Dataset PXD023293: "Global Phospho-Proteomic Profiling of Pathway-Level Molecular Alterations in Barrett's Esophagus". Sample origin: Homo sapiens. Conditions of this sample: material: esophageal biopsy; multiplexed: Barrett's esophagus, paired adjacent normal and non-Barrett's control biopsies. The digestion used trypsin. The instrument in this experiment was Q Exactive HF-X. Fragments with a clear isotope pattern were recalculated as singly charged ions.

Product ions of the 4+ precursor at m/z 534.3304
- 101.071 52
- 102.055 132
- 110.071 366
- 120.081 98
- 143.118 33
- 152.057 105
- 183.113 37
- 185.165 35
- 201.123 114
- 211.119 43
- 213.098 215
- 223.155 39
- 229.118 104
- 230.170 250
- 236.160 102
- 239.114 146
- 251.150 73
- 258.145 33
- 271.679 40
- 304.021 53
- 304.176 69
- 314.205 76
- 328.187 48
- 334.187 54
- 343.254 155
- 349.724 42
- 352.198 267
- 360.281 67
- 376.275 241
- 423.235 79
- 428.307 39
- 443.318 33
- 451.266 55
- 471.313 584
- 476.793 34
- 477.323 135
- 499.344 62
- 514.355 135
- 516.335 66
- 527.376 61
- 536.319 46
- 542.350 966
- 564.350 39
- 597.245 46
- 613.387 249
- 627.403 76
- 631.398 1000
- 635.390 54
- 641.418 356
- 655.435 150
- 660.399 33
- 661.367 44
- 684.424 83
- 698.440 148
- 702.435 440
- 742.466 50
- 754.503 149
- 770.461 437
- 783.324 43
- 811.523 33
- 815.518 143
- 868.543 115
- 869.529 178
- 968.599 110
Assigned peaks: 376.275 y1 +K[+229.1629] | 477.323 y2 +T | 631.398 y4 +PG | 702.435 y5 +A | 815.518 y6 +L | 476.793 y7^2 +H | 343.254 b1 +[+229.1629]-L | 471.313 b2 +Q | 542.350 b3 +A | 641.418 b4 +V | 770.461 b5 +E | 869.529 b6 +V | 968.599 b7 +V | 660.399 b10^2 +ITH | 516.335 y3-H2O | 613.387 y4-H2O | 684.424 y5-H2O | 443.318 a2 | 514.355 a3 | 742.466 a5 | 201.123 internal VE-CO | 211.119 internal TH-CO | 223.155 internal HL-CO | 229.118 internal VE | 239.114 internal TH | 251.150 internal HL | 314.205 internal VIT | 328.187 internal VEV | 334.187 internal ITH-H2O | 352.198 internal ITH | 423.235 internal THLA | 451.266 internal VITH | 101.071 imm(Q) | 102.055 imm(E) | 110.071 imm(H) | 230.170 intact tag
Proposed sequence: [+229.1629]-LQAVEVVITHLAPGTK[+229.1629] (confidence 99%)
Mods: a TMT 6/10/11-plex tag on the N-terminus and a TMT 6/10/11-plex tag on K16 | Formula: C92[13C]8H170N22[15N]2O26 | Mass error: -0.1 ppm | Bond coverage: 13 of 15 | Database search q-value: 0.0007 | Taxon: Homo sapiens